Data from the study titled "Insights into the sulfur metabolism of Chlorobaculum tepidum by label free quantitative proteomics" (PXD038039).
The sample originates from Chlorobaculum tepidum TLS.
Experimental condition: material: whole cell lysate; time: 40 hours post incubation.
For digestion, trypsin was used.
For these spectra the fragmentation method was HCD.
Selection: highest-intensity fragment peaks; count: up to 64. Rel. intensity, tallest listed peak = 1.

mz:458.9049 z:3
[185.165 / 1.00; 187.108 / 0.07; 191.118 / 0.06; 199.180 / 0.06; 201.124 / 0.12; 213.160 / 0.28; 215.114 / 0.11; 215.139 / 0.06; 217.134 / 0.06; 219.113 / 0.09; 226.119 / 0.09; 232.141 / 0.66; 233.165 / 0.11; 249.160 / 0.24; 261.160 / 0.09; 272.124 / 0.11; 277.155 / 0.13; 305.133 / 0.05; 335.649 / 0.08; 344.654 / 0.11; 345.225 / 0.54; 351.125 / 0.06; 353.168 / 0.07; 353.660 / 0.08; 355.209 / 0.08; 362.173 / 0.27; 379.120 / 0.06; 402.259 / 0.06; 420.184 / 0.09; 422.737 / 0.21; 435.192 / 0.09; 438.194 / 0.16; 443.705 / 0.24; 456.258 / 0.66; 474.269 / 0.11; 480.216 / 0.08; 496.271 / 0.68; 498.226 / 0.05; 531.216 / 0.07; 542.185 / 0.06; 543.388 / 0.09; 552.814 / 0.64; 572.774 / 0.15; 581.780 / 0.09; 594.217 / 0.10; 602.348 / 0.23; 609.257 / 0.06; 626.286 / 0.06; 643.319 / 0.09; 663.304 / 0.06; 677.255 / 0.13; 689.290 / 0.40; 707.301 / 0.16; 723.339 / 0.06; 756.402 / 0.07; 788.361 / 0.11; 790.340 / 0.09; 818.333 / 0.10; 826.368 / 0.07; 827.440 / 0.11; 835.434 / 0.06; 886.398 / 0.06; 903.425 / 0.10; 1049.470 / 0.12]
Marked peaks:
185.165 a2
213.160 b2
215.114 y2-NH3
232.141 y2
305.133 y5-NH3²⁺
345.225 y3
353.168 y6-H2O²⁺
353.660 y6-NH3²⁺
362.173 y6²⁺
379.120 internal PQE[+23.9581]
435.192 y7-NH3²⁺
443.705 y7²⁺
480.216 y4-H2O
498.226 y4
542.185 internal YPQE[+23.9581]
572.774 y9-H2O²⁺
581.780 y9²⁺
609.257 y5-NH3
626.286 y5
723.339 y6
886.398 y7
1049.470 y8
Rank 1: LVLYYPQEIGR + an aluminium ion in place of three protons (+23.958 Da) (site open) [fairly high]
Organism: Chlorobaculum tepidum